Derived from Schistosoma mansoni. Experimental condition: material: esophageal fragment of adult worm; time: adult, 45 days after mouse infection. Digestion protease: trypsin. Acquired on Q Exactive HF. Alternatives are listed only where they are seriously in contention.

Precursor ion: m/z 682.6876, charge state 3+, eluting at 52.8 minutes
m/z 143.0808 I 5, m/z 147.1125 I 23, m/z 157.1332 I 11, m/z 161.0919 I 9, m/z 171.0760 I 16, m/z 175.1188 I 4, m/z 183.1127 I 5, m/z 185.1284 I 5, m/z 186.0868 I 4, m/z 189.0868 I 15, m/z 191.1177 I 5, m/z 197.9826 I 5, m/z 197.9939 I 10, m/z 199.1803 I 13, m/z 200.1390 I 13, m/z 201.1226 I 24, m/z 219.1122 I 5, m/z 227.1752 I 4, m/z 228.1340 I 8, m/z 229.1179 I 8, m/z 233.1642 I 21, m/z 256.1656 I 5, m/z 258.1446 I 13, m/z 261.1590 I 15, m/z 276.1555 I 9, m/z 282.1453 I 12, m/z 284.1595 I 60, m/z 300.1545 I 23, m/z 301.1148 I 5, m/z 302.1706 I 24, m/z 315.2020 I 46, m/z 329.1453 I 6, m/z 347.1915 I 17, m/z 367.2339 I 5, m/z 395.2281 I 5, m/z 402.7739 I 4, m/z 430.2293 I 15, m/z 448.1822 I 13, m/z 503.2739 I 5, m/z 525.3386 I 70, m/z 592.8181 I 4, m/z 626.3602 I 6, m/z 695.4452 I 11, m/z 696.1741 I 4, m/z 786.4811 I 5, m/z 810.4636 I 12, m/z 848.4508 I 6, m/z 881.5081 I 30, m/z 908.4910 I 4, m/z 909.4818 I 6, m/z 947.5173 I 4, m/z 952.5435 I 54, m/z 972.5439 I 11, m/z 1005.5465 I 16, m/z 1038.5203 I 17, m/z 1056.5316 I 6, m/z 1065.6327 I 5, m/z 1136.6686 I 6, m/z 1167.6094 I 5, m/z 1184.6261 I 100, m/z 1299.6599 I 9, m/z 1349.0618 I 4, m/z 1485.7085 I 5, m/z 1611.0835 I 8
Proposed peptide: STIIFANDPDADRLAVAEK
Probability: 0.99
Calculated mass: 2045.0429 Da
Error: -1.0 ppm
From protein: Putative phosphoglucomutase (A0A3Q0KIP8)
Residues: 300-318
Organism: Schistosoma mansoni
Stretches of unproven order: S1-T2, I4-N7, P9-D10, A11-D12, R13-V16
Labelled peaks: 147.1125 is y1, 276.1555 is y2, 347.1915 is y3, 786.4811 is y7, 972.5439 is y9, 1184.6261 is y11, 592.8181 is y11++, 1299.6599 is y12, 189.0868 is b2, 302.1706 is b3, 258.1446 is y2-H2O, 1167.6094 is y11-NH3, 171.0760 is b2-H2O, 284.1595 is b3-H2O, 161.0919 is a2, 301.1148 is internal AND, 448.1822 is internal FAND
Likely interfering peptide: EVAIAADAVPLPAK/2 at m/z 682.89, with 229.1179 is b2, 300.1545 is b3, 315.2020 is y3, 525.3386 is y5, 695.4452 is y7, 881.5081 is y9, 952.5435 is y10, 1065.6327 is y11, 1136.6686 is y12